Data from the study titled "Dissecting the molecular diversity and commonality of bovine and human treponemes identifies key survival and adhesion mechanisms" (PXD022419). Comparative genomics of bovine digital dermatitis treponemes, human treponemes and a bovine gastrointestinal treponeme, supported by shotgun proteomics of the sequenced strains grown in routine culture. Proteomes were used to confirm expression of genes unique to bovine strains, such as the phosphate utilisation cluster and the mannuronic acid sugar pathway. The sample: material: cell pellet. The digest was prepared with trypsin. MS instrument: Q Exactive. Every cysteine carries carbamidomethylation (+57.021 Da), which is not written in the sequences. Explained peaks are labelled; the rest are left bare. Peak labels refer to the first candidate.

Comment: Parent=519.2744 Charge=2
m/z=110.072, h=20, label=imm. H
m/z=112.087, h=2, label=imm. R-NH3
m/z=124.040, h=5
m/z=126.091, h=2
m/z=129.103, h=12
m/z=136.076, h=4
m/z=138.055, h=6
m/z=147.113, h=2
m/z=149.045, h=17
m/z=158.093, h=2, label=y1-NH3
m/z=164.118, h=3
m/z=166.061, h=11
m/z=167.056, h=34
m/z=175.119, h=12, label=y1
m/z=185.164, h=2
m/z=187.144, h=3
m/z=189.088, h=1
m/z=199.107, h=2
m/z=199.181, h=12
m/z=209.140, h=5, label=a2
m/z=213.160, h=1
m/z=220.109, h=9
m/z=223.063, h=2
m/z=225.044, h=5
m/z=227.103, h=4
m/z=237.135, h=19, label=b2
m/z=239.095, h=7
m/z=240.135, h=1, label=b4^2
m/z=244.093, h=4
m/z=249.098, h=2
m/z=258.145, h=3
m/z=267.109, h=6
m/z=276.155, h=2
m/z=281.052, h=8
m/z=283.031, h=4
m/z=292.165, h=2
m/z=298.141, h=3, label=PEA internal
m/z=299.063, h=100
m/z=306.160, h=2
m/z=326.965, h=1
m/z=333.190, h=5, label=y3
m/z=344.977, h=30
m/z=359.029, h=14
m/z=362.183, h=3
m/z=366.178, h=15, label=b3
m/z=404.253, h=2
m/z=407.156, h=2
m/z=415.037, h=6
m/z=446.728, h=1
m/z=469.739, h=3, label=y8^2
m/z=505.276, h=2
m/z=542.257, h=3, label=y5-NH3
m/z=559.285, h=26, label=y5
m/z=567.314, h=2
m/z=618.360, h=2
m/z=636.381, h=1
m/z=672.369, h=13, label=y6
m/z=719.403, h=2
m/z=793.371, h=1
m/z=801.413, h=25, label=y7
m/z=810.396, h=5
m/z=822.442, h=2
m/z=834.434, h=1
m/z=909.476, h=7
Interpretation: VHEIPEASR
Confidence: 0.99
Alternative assignments: none close
Modifications: none | Elemental formula: C44H72N14O15 | Calculated mass: 1036.5302 Da | Backbone bonds with an ion: 6 of 8 | Neutral mass: 1036.534 Da | Order taken from the database: P5-E6, A7-S8